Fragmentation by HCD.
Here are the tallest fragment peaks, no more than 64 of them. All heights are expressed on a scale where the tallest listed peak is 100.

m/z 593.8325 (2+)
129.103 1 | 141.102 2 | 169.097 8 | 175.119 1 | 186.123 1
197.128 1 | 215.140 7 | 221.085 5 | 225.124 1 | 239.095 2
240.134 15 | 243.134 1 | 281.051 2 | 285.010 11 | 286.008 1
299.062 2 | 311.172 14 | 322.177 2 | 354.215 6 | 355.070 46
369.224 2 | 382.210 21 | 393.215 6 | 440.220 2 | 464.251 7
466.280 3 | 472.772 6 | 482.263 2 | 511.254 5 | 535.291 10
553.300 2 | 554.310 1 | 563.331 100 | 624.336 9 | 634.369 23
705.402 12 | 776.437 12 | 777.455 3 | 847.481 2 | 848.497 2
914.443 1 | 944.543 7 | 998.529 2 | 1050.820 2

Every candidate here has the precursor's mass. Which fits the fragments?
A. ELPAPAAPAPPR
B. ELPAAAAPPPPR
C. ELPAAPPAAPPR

Answer B: ELPAAAAPPPPR. Matched b and y ions per candidate: 7 for A, 14 for B and 9 for C.

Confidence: firm
Labelled peaks:
y_5 563.331
y_6 634.369
int PAAAA 382.210
int PAA 240.134
int PAAA 311.172
y_7 705.402
y_8 776.437
b_6-H2O 535.291
b_7 624.336
int PA 169.097
b_5-H2O 464.251
y_10 944.543
a_2 215.140
y_10++ 472.772
b_4-H2O 393.215
y_4 466.280
int PA-CO 141.102
b_3-H2O 322.177
y_3 369.224
b_5 482.263
b_6 553.300
y_9 847.481
b_2 243.134
y_1 175.119
b_2-H2O 225.124